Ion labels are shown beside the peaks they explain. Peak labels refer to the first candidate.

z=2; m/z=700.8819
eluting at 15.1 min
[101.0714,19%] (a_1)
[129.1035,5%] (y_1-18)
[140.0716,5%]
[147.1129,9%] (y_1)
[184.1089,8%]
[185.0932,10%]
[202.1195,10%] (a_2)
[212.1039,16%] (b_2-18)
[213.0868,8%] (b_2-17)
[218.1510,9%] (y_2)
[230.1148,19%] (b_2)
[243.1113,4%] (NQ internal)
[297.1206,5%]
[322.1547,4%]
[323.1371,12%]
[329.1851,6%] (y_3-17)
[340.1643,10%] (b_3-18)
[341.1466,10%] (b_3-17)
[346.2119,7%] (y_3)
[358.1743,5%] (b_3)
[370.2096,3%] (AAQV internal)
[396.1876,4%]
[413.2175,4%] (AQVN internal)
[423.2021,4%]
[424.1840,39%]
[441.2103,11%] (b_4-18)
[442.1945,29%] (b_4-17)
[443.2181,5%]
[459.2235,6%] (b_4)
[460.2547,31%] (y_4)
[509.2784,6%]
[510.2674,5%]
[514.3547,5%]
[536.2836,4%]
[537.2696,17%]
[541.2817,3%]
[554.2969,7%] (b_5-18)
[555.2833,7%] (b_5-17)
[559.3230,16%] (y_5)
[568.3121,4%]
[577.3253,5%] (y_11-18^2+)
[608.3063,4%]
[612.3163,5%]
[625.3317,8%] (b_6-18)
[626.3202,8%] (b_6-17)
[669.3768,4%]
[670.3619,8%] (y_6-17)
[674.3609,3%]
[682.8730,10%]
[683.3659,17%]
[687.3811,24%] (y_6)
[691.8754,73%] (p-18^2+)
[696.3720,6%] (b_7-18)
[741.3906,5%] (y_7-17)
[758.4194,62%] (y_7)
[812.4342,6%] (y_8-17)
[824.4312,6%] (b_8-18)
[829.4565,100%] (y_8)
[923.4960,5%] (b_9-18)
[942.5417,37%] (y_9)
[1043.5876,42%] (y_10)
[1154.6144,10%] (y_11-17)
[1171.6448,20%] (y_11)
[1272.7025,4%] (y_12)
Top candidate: QTQTLAAQVNQAK
Estimated confidence: secure, 99%
Modifications: none | Error: +5.2 ppm | Bond coverage: 12 of 12 | Source protein: Uncharacterized conserved protein YlxW, UPF0749 family (SAMN02745219_00642, A0A1M6CE50) | Location: 44-56 | Order taken from the database: none

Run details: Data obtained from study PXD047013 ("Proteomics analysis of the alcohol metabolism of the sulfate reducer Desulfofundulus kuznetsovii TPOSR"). This one is from Desulfofundulus sp. TPOSR. Conditions of this sample: strain: TPOSR (DSM 110707); genome: GCF_011393055.1; material: cells; treatment: lactate (20 mM) as electron donor; time: mid-exponential phase. enzyme=trypsin. Tandem mass spectra were obtained on Orbitrap Exploris 480 by means of HCD fragmentation.